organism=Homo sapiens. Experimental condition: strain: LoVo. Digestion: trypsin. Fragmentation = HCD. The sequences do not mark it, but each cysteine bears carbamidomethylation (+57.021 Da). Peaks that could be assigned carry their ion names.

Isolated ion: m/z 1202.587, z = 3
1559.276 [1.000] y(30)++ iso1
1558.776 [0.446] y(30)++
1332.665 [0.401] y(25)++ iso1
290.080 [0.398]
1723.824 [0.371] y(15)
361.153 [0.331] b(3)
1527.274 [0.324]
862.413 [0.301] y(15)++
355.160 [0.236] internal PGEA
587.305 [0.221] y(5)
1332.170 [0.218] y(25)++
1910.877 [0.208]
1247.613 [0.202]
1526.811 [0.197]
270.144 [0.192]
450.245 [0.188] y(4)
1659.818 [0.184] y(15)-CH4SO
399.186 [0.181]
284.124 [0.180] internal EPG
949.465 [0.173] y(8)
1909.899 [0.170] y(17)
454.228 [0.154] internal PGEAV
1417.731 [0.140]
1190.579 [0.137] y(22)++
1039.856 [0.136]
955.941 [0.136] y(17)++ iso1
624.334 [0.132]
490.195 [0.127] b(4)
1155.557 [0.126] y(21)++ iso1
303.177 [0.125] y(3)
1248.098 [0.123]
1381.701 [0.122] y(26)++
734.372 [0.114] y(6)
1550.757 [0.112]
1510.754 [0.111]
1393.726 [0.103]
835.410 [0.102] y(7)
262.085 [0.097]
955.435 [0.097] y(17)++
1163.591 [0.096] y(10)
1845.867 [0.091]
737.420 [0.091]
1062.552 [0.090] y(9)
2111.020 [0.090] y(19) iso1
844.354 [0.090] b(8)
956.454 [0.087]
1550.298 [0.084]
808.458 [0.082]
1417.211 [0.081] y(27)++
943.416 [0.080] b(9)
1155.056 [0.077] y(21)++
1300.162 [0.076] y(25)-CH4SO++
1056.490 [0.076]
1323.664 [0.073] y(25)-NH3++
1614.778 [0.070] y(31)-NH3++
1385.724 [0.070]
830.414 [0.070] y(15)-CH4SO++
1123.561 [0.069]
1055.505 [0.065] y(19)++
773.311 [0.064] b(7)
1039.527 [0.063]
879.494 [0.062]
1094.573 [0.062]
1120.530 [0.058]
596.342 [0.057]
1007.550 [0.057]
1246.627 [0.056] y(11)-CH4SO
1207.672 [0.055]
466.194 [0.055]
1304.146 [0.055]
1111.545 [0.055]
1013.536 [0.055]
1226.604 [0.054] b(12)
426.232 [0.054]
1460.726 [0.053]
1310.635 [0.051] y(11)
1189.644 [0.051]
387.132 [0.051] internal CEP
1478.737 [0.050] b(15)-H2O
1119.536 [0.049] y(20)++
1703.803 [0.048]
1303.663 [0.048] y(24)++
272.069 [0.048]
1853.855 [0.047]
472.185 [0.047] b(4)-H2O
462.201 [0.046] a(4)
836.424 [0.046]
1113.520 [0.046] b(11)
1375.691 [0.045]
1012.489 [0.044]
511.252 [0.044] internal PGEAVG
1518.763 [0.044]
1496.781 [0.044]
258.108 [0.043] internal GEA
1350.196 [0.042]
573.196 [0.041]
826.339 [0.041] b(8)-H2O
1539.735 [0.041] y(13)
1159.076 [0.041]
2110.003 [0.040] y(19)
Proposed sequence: SLCEPGEAVGLLAAQSIGEPSTQM(ox)TLNTFHFAGR
Match confidence: almost certain, 99%
Modified residues: oxidation on M24; Explained intensity: 62%; Bond coverage: 23 of 33; Protein: DNA-directed RNA polymerase I subunit RPA1 (POLR1A, O95602); Protein's organism: Homo sapiens; Observed mass: 3604.739 Da; Residues the ladder does not order: S1-C3, P5-E7, S16-I17, G18-E19, P20-S21, T22-Q23, A32-R34